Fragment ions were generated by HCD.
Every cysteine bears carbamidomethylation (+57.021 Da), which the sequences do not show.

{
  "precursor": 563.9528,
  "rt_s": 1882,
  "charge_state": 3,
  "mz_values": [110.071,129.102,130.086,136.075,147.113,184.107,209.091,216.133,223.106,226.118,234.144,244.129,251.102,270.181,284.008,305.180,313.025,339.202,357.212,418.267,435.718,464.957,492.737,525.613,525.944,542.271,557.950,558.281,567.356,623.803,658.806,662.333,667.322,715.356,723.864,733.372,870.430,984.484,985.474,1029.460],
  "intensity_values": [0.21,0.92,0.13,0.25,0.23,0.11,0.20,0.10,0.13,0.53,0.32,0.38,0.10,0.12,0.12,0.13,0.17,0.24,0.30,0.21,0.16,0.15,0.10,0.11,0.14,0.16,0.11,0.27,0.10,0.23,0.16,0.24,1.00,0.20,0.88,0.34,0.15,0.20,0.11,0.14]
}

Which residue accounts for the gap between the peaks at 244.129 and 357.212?
The observed gap, 113.083, agrees with the residue mass of leucine or isoleucine (L/I), 113.084.

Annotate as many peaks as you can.
110.07 imm(H); 129.10 y1-18; 130.09 y1-17; 136.08 imm(Y); 147.11 y1; 216.13 a2; 223.11 int SY-28; 226.12 b2-18; 234.14 y2; 244.13 b2; 251.10 int SY; 305.18 y3; 339.20 b3-18; 357.21 b3; 418.27 y4; 435.72 y8(2+); 492.74 y9(2+); 525.61 y14(3+); 525.94 y14(3+) iso1; 542.27 y10(2+); 557.95 parent-18(3+); 558.28 parent-17(3+); 623.80 y11(2+); 658.81 y12-17(2+); 662.33 y6; 667.32 y12(2+); 715.36 y7-18; 723.86 y13(2+); 733.37 y7; 870.43 y8

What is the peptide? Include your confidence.
N[+0.9840]KLSYVNHAEDLASK
Estimated probability: 99%